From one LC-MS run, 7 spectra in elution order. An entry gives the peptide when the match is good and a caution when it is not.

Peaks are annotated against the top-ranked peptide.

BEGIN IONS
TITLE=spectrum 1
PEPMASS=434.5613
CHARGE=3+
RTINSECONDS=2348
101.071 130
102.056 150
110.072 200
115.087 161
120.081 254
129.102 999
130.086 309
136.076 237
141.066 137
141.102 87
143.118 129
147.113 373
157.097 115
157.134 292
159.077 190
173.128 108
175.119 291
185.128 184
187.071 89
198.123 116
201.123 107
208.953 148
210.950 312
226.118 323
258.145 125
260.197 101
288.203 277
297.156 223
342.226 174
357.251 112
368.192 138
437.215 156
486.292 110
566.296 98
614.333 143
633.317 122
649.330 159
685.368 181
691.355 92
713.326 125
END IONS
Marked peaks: 147.113 [y1 +K], 633.317 [y6], 226.118 [b2 +(+26.02)-AQ], 297.156 [b3 +A], 368.192 [b4 +A], 129.102 [y1-H2O], 130.086 [y1-NH3], 258.145 [y2-NH3], 437.215 [b5-H2O], 198.123 [a2], 101.071 [imm. Q], 102.056 [imm. E]
Possible peptides:
- (+26.02)-AQAASLTGTAEQK	about even, 40%
- something unlisted	about even, 60%

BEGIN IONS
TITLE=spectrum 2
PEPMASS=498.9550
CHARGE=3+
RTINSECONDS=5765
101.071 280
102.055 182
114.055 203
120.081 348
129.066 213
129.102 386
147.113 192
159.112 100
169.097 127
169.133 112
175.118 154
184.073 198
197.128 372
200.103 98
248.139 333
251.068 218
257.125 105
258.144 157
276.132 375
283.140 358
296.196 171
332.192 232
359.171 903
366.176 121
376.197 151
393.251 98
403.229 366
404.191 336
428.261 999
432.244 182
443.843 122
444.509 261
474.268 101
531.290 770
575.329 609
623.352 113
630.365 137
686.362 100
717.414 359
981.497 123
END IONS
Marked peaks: 147.113 [y1 +K], 432.244 [y4 +GVE], 717.414 [y7 +SVV], 197.128 [b2 +(+26.02)-LG], 296.196 [b3 +V], 393.251 [b4 +P], 129.102 [y1-H2O], 258.144 [y2-H2O], 169.133 [a2], 102.055 [imm. E]
Possible peptides:
- (+26.02)-LGVPANTVSVVGVEK	about even, 40%
- something unlisted	about even, 60%

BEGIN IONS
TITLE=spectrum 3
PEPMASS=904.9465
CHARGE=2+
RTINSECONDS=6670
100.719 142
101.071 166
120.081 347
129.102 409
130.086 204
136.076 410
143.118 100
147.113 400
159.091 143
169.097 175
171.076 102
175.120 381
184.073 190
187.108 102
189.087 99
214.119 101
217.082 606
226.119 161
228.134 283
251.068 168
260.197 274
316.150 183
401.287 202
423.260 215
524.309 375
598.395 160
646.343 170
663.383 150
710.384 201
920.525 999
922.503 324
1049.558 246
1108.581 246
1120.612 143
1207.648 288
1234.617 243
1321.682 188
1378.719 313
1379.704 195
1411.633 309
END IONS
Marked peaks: 147.113 [y1 +K], 260.197 [y2 +L], 423.260 [y3 +Y], 524.309 [y4 +T], 710.384 [y5 +W], 920.525 [y7 +PL], 1049.558 [y8 +E], 1120.612 [y9 +A], 1321.682 [y11 +SN], 1378.719 [y12 +G], 217.082 [b2 +TD], 316.150 [b3 +V], 129.102 [y1-H2O], 130.086 [y1-NH3], 189.087 [a2], 214.119 [internal VN], 136.076 [imm. Y], 159.091 [imm. W]
Possible peptides:
- TDVNGSNAEPLWTYLK with an M+1 precursor	highly likely, 95%

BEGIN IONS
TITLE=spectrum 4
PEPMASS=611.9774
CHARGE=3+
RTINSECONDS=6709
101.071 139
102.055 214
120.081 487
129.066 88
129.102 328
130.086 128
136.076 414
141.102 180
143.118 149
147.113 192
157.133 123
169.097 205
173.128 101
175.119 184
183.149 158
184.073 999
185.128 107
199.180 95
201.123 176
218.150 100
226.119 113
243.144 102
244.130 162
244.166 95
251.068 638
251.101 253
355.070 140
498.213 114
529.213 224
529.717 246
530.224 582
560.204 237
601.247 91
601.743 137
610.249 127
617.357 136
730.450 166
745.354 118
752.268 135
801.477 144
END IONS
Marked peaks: 147.113 [y1 +K], 218.150 [y2 +A], 617.357 [y6], 730.450 [y7 +L], 801.477 [y8 +A], 752.268 [b7], 129.102 [y1-H2O], 130.086 [y1-NH3], 201.123 [y2-NH3], 251.101 [a2], 102.055 [imm. E], 136.076 [imm. Y]
Possible peptides:
- N(+0.98)YEADSAPALALNATIAK	more likely than not, 80%
- something unlisted	less likely, 20%

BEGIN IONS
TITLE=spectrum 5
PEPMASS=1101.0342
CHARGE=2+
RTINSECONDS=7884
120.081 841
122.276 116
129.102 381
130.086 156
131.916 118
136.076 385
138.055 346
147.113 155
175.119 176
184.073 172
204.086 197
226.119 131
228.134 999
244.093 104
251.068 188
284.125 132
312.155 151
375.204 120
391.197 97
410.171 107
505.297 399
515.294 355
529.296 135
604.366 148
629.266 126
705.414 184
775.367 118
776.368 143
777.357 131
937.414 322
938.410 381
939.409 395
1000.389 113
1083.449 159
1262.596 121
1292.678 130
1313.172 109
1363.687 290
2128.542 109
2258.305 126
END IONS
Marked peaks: 147.113 [y1 +K], 505.297 [y5], 604.366 [y6 +V], 705.414 [y7 +T], 1363.687 [y13], 228.134 [b2 +LN], 375.204 [b3 +F], 129.102 [y1-H2O], 130.086 [y1-NH3], 410.171 [internal FFD], 120.081 [imm. F]
Possible peptides:
- LNFFDAEGNMQEVTVGSLTK with an M+1 precursor	highly likely, 90%

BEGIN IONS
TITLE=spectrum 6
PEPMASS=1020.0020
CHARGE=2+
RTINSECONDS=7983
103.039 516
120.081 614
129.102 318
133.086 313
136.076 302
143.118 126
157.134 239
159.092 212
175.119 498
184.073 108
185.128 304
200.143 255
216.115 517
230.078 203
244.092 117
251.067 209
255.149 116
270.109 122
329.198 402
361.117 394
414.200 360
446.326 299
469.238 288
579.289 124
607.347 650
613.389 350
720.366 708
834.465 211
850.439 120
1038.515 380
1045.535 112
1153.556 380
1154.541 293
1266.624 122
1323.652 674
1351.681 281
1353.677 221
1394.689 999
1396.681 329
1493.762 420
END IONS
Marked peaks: 175.119 [y1 +R], 579.289 [y5], 850.439 [y8 +SAL], 1038.515 [y10 +TS], 1153.556 [y11 +D], 1266.624 [y12 +L], 1323.652 [y13 +G], 1394.689 [y14 +A], 1493.762 [y15 +V], 185.128 [b2 +AI], 414.200 [b4 +ND], 157.134 [a2], 361.117 [internal NDM], 120.081 [imm. F]
Possible peptides:
- AINDMVAGLDTSSALGAFER with an M+1 precursor	almost certain, 99%

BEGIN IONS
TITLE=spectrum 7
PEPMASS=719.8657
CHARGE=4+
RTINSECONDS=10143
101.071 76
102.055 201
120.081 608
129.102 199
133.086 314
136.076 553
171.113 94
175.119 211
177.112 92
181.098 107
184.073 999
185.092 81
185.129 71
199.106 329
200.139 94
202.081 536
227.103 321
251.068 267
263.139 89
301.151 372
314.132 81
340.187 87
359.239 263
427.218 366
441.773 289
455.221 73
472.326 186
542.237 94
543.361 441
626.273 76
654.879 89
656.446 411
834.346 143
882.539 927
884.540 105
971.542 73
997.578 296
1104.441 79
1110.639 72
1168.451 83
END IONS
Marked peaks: 175.119 [y1 +R], 359.239 [y3 +AL], 472.326 [y4 +L], 543.361 [y5 +A], 656.446 [y6 +L], 882.539 [y8 +PE], 441.773 [y8²⁺], 997.578 [y9 +D], 1110.639 [y10 +L], 654.879 [y12²⁺ +PT], 202.081 [b2 +SN], 301.151 [b3 +V], 184.073 [b2-H2O], 171.113 [internal LG], 181.098 [internal PT-H2O], 185.129 [internal LA], 199.106 [internal PT], 227.103 [internal PE], 314.132 [internal DPT], 340.187 [internal PEL], 427.218 [internal DPTL], 102.055 [imm. E], 120.081 [imm. F], 136.076 [imm. Y]
Possible peptides:
- SNVVDGFDYGELGVDPTLDPELALALR with an M+1 precursor	highly likely, 90%

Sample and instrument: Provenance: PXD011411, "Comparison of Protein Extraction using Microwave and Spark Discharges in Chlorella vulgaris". The sample is from Chlorella vulgaris. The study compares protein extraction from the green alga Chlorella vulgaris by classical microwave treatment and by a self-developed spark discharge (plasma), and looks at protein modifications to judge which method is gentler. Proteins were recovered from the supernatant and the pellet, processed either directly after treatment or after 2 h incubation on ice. Recorded for this sample: material: whole cells; treatment: spark discharge; extract: pellet; time: directly processed. Protein digestion was performed with trypsin. Precursors were fragmented using HCD; instrument: Q Exactive.